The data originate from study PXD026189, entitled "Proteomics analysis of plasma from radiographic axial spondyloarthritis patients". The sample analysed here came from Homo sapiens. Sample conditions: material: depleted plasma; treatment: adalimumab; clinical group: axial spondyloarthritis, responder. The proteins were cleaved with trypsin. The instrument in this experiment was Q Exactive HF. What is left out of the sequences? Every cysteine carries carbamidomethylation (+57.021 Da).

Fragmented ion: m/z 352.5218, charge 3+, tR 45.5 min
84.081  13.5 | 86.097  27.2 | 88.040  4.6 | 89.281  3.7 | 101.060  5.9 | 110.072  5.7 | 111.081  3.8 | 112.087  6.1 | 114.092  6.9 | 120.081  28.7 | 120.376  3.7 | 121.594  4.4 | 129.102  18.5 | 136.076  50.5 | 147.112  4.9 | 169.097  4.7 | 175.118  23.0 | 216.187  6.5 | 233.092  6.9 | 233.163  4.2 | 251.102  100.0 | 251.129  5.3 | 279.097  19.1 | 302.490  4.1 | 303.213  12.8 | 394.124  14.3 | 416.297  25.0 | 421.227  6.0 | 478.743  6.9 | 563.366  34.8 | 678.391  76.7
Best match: VDYDFLKR
Probability: 99%
Elemental formula: C49H74N12O14
Calculated mass: 1054.5447 Da
Precursor error: -1.1 ppm
Bond coverage: 7 of 7
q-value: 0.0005
Species: Homo sapiens
Neutral mass: 1054.544 Da
Order not fixed by the main ion series: none
Peak identities:
251.102  internal DY-28
678.391  y5
136.076  imm(Y)
563.366  y4
120.081  imm(F)
86.097  imm(L/I)
416.297  y3
175.118  y1
279.097  internal DY
394.124  internal DYD
84.081  imm(K-17)
303.213  y2
478.743  y7^2
112.087  imm(R-17)
421.227  y6^2
88.040  imm(D)